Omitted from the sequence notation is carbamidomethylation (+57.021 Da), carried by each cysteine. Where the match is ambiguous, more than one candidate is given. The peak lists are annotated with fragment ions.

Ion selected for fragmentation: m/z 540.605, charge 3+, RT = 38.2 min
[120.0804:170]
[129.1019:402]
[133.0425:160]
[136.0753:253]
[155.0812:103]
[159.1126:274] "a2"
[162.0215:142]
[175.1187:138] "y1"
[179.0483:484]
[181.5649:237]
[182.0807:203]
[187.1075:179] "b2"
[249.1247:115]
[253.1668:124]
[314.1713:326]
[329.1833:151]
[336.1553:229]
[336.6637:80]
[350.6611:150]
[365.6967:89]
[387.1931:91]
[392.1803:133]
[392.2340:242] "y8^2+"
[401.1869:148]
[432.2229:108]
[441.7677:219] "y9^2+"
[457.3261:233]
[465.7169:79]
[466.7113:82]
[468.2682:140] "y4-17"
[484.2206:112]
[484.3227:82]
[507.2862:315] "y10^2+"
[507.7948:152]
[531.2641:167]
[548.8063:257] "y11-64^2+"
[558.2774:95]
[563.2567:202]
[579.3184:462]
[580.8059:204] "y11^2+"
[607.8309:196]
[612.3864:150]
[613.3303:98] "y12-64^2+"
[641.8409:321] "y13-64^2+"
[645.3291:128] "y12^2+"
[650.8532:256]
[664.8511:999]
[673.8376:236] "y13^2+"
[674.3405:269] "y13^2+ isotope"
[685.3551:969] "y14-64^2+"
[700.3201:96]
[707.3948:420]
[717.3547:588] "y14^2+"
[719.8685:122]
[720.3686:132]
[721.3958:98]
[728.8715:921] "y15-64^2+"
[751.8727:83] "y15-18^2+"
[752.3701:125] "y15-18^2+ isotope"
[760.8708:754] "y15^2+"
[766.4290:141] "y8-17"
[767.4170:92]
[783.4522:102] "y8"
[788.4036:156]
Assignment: VSSGEM[+15.9949]MVGGLAPGRR [90%]; or VSSGEMM[+15.9949]VGGLAPGRR [10%]
These differ only in where the modification sits.
Mods: oxidation on M6 | Molecular formula: C65H114N22O22S2 | Calculated mass: 1618.7919 Da | Neutral mass: 1618.793 Da | Peptide ends: one end was not made by the enzyme | Stretches of unproven order: G9-R15

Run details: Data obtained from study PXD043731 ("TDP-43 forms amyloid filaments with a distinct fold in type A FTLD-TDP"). The biological material was derived from Homo sapiens. Cleaved with chymotrypsin. Instrument: Orbitrap Eclipse (fragmentation by HCD).